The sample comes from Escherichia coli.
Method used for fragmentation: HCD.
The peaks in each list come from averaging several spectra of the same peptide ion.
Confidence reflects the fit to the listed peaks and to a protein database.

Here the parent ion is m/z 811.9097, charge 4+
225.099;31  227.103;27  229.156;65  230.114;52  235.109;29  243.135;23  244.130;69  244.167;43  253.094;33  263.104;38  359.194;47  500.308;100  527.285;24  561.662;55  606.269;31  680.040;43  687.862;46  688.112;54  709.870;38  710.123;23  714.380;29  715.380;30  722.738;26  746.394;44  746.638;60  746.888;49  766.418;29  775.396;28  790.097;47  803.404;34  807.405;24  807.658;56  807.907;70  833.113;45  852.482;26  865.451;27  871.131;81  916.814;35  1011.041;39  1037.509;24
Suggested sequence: FDFSHNEAMKPEEIRAVEDLVNTQIRR [probable, 90%]
Modified residues: none
Explained intensity: 52%
Bonds covered: 10 of 26
Source protein: Alanine--tRNA ligase (alaS, P00957)
Taxon: Escherichia coli
Residues whose order the peaks leave open: F1-D2, F3-S4, P11-E13, I14-D19, L20-R27
Annotation:
225.099;31[n/a]  227.103;27[n/a]  229.156;65[n/a]  230.114;52[n/a]  235.109;29[a2]  243.135;23[n/a]  244.130;69[n/a]  244.167;43[n/a]  253.094;33[n/a]  263.104;38[b2]  359.194;47[n/a]  500.308;100[y8(2+)]  527.285;24[n/a]  561.662;55[y14(3+)]  606.269;31[n/a]  680.040;43[y17(3+)]  687.862;46[n/a]  688.112;54[n/a]  709.870;38[n/a]  710.123;23[n/a]  714.380;29[n/a]  715.380;30[n/a]  722.738;26[y18(3+)]  746.394;44[y25(4+)]  746.638;60[y25(4+)+i]  746.888;49[y25(4+)+2i]  766.418;29[y19(3+)]  775.396;28[n/a]  790.097;47[y20(3+)]  803.404;34[n/a]  807.405;24[precursor-18(4+)]  807.658;56[precursor-17(4+)]  807.907;70[precursor-17(4+)+i]  833.113;45[y21(3+)]  852.482;26[n/a]  865.451;27[n/a]  871.131;81[y22(3+)]  916.814;35[y23(3+)]  1011.041;39[y17-17(2+)]  1037.509;24[n/a]